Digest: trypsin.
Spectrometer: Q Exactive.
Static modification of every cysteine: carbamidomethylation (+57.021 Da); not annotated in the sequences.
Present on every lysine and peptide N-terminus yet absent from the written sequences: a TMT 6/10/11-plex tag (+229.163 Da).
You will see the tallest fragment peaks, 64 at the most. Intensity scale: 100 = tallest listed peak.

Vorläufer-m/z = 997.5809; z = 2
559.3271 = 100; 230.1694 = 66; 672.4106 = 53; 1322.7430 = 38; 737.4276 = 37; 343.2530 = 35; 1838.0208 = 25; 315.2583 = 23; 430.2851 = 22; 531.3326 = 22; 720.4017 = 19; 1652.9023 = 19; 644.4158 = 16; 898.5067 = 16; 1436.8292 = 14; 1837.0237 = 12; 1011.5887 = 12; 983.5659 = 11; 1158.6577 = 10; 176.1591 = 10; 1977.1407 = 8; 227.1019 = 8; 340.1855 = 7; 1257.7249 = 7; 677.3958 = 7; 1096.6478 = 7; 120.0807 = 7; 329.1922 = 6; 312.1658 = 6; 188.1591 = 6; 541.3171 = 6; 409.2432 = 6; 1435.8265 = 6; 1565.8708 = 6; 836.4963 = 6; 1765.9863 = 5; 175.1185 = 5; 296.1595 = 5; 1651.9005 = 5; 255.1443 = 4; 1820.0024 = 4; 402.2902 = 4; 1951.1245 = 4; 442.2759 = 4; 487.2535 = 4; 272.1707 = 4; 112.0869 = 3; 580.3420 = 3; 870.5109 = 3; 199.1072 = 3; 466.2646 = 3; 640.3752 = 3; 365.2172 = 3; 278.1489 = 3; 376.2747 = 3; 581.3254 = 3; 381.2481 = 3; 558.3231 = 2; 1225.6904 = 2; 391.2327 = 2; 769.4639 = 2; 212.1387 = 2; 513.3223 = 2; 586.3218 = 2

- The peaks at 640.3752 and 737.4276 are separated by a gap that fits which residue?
  Observed 97.0524, residue mass 97.0528, matched to proline (P).

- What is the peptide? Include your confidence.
  1) LSELPEIFVPPTIGPR (99%)

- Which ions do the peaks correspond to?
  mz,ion
112.09,imm R-NH3
120.08,imm F
175.12,y1
199.11,int(PT)
227.10,int(PE)
230.17,cleaved tag
255.14,y2-NH3
272.17,y2
278.15,int(PPT-H2O)
296.16,int(PPT)
312.17,y3-NH3
315.26,a1
329.19,y3
340.19,int(ELP)
343.25,b1
402.29,a2
409.24,int(PPTI)
430.29,b2
442.28,y4
466.26,int(PPTIG)
487.25,int(PEIF)
531.33,a3
541.32,b3-H2O
559.33,b3
586.32,int(PEIFV)
640.38,y6
644.42,a4
672.41,b4
720.40,y7-NH3
737.43,y7
769.46,b5
836.50,y8
870.51,a6
898.51,b6
983.57,y9
1011.59,b7
1096.65,y10
1158.66,b8
1225.69,y11
1257.72,b9
1322.74,y12
1435.83,y13
1651.90,y15

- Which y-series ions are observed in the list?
  y1, y2, y3, y4, y6, y7, y8, y9, y10, y11, y12, y13 and y15.

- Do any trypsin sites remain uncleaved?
  Zero.

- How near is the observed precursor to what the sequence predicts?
  Calculated m/z 997.5798 implies an error of +1.1 ppm.

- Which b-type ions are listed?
  b1, b2, b3, b4, b5, b6, b7, b8 and b9.